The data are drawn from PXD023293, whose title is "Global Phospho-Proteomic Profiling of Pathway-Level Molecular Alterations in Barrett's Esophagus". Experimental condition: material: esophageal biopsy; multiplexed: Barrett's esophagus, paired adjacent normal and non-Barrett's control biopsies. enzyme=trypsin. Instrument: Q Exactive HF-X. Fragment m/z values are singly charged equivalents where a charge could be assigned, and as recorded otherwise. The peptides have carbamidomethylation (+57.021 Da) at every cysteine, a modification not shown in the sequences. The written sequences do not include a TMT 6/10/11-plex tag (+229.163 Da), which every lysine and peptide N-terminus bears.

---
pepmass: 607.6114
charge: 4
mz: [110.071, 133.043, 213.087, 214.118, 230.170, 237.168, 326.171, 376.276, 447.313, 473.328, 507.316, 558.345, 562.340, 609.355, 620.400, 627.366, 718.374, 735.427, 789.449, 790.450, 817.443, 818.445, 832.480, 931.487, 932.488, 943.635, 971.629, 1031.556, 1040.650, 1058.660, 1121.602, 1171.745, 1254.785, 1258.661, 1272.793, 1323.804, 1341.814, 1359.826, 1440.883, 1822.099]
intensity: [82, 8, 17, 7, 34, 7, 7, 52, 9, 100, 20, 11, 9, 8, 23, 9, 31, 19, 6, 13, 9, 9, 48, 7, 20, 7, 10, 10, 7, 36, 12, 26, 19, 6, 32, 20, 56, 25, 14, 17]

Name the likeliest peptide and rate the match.
KTPSVSLTSVHPDLMK (high, 99%)

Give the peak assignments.
y1 +K = 376.28, y2 +M = 507.32, y3 +L = 620.40, y4 +D = 735.43, y5 +P = 832.48, b5 = 971.63, b6 +S = 1058.66, b7 +L = 1171.75, b8 +T = 1272.79, b9 +S = 1359.83, b6-H2O = 1040.65, b8-H2O = 1254.79, b9-H2O = 1341.81, b10-H2O = 1440.88, a5 = 943.64, internal-PD = 213.09, internal-PDL = 326.17, immonium H = 110.07, intact tag = 230.17

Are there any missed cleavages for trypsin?
The sequence shows 1: after K1.

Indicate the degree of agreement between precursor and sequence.
The mass error is -0.4 ppm, as the calculated m/z is 607.6117.

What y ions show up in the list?
y1, y2, y3, y4 and y5.